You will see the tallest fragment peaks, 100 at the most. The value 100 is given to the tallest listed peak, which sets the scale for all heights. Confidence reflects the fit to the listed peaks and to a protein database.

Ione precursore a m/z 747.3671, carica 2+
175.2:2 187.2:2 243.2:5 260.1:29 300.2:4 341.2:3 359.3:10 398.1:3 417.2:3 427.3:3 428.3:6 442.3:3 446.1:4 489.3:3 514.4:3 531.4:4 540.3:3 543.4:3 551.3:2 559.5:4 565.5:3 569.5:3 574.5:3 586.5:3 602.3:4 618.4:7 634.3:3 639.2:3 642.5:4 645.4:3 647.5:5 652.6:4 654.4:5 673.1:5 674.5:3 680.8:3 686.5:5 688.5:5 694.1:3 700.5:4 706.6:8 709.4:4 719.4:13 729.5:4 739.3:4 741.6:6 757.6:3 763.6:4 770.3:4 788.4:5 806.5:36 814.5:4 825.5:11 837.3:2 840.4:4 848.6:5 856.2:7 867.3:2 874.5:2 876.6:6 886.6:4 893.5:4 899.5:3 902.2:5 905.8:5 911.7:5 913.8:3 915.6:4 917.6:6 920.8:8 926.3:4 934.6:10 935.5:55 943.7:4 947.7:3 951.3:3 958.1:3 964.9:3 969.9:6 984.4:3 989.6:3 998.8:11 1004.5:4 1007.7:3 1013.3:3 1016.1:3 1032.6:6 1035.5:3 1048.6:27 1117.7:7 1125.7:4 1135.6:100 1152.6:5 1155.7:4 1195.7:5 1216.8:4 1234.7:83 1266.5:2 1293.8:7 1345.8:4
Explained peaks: 175.2 = y1, 243.2 = b2-17, 260.1 = b2, 341.2 = b3-18, 359.3 = b3, 417.2 = y3, 428.3 = b4-18, 618.4 = y5, 688.5 = b6, 719.4 = y6, 806.5 = y7, 917.6 = y8-18, 935.5 = y8, 1048.6 = y9, 1117.7 = y10-18, 1135.6 = y10, 1234.7 = y11
Leading candidate: MQVSLESTSNIER (99%)
Monoisotopic mass: 1492.7192 Da; Precursor error: +0.3 ppm; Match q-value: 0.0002; Neutral mass: 1492.720 Da

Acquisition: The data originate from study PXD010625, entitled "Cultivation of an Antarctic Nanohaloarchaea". Conditions of this sample: run type: fraction series; organism: Candidatus Nanohaloarchaeum antarcticus with Halorubrum lacusprofundi (enrichment co-culture); material: cells (whole cell protein extract); extract: SDS-PAGE gel slice, in-gel trypsin digest; fraction: gel slice 52-95 kDa. The proteins were cleaved with trypsin. Run on Orbitrap Fusion Lumos. Fragment m/z values are accurate only to about 0.5.